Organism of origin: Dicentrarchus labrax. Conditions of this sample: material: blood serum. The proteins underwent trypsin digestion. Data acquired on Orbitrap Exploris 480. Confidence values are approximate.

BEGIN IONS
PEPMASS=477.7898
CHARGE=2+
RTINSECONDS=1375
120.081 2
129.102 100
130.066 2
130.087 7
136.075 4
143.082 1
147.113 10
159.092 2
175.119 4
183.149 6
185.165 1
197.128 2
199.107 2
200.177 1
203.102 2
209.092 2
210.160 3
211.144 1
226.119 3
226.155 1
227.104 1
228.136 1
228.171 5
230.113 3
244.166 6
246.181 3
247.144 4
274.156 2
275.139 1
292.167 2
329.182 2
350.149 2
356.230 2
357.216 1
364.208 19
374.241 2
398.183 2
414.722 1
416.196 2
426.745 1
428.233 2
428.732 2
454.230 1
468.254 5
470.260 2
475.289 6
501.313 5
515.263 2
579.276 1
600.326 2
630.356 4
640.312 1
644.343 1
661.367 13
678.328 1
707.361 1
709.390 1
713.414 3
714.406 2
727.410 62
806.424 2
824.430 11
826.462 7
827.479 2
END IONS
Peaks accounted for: {"175.119": "y1", "200.177": "a2", "210.160": "b2-18", "211.144": "b2-17", "228.171": "b2", "364.208": "y6^2", "454.230": "internal PENL", "501.313": "y4", "630.356": "y5", "727.410": "y6"}
Best match: KVPENLVR
Certainty: 99%
Chemical formula: C42H75N13O12
Calculated mass: 953.5658 Da
Backbone bonds with an ion: 4 of 7
Protein match: Vitellogenin domain-containing protein (pum2, A0A8P4GDW4)
Position in protein: 705-712
Organism: Dicentrarchus labrax
Measured neutral mass: 953.565 Da